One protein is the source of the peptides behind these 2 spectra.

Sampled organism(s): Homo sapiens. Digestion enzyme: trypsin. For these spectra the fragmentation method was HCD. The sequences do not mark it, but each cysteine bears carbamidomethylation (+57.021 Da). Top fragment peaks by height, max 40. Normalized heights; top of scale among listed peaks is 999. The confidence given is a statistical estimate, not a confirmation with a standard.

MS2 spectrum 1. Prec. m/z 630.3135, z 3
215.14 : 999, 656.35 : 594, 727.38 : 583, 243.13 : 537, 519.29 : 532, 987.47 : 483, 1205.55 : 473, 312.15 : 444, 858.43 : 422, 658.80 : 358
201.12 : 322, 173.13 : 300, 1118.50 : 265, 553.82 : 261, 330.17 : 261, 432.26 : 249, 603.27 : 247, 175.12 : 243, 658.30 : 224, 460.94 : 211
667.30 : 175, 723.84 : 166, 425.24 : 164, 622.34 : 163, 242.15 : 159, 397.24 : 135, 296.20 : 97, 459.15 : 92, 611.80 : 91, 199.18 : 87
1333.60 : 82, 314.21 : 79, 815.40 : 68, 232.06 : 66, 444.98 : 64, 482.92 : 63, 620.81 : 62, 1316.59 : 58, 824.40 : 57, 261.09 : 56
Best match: LESLLQSMEMAHSGSLR 0.99
Annotated peaks: {"a2": 215.14, "y6": 656.35, "y7": 727.38, "b2": 243.13, "y5": 519.29, "y9": 987.47, "y11": 1205.55, "b3-18": 312.15, "y8": 858.43, "y12-18^2 iso1": 658.80, "SL internal": 201.12, "SL-28 internal": 173.13, "y10": 1118.50, "b3": 330.17, "y4": 432.26, "y11^2": 603.27, "y1": 175.12, "y12-18^2": 658.30, "y12^2": 667.30, "y13^2": 723.84, "b4-18": 425.24, "LQ internal": 242.15, "SLL-18 internal": 296.20, "y12": 1333.60, "SLL internal": 314.21, "ME internal": 261.09}

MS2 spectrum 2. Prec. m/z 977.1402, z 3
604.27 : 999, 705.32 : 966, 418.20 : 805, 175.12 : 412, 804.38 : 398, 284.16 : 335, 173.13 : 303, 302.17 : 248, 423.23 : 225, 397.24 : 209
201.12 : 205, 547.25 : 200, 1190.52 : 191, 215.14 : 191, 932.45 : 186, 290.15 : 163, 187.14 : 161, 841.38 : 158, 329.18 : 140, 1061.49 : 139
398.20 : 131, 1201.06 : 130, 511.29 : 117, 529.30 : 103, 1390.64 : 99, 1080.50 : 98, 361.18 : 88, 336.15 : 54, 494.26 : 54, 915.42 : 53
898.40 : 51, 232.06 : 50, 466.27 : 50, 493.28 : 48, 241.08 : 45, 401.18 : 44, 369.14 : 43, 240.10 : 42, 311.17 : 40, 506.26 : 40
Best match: SLTLNPPLDTMADGLSLEEQVTGEGADR 0.99
Annotated peaks: {"y6": 604.27, "y7": 705.32, "y4": 418.20, "y1": 175.12, "y8": 804.38, "b3-18": 284.16, "a2": 173.13, "b3": 302.17, "PPLD internal": 423.23, "b4-18": 397.24, "b2": 201.12, "y5": 547.25, "y11": 1190.52, "LT internal": 215.14, "y9": 932.45, "y2": 290.15, "LT-28 internal": 187.14, "TLN internal": 329.18, "y10": 1061.49, "y23^2": 1201.06, "b5-18": 511.29, "b5": 529.30, "y13": 1390.64, "y3": 361.18, "y9-17": 915.42, "y4-17": 401.18, "TLN-18 internal": 311.17}

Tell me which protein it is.
Syntabulin (SYBU, Q9NX95).

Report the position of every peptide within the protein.
LESLLQSMEMAHSGSLR (369-385), SLTLNPPLDTMADGLSLEEQVTGEGADR (400-427).

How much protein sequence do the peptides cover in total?
Residues covered: 45; residues in the protein: 663; coverage: 7%.